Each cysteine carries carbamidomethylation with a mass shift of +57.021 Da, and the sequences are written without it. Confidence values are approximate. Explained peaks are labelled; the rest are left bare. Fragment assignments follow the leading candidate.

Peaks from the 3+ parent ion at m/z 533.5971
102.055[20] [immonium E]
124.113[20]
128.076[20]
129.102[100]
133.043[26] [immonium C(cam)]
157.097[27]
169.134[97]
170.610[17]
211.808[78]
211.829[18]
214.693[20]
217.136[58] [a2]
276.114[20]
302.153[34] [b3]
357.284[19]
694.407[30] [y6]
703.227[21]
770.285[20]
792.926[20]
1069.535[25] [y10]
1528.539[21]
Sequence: IMGVETGGCPHTAIR, low, 60%

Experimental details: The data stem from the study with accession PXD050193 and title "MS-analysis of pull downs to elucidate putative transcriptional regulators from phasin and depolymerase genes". Origin (species): Cupriavidus necator H16. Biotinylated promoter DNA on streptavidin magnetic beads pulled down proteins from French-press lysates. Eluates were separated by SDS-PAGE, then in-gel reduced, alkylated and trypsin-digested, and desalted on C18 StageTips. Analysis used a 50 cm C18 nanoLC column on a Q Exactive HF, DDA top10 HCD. Digestion was done with trypsin. Acquisition instrument: Q Exactive HF. Charge deconvolution was applied to those fragments whose charge was readable.